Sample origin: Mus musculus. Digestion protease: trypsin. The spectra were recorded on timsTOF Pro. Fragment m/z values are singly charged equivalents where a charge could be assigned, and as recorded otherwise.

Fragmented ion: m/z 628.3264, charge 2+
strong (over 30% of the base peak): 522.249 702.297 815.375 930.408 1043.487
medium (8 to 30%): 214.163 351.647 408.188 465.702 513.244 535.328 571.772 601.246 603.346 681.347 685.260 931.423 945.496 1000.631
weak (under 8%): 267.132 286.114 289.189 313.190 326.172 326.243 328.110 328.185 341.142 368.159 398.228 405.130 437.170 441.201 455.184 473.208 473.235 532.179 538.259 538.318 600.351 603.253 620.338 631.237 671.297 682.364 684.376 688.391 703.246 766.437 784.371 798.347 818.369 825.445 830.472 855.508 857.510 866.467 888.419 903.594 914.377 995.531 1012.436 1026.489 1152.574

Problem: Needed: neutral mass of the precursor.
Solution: Neutral mass: 1254.638 Da; formula: (m/z − 1.00728) × 2.

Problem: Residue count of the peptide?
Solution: 10 residues.

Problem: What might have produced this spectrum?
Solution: LVLDLTEHC(+57.02)R
Assignment confidence: 99%

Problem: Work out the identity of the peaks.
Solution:
326.24	b3
328.19	int VLD
351.65	y5++
408.19	y6++
455.18	y3-NH3
465.70	y7++
513.24	y8-H2O++
522.25	y8++
571.77	y9++
601.25	y4
685.26	y5-NH3
702.30	y5
766.44	b7-H2O
798.35	y6-NH3
815.38	y6
930.41	y7
1043.49	y8

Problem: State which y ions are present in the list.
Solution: y4, y5, y6, y7, y8 and y9.

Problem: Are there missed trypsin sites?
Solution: No, none.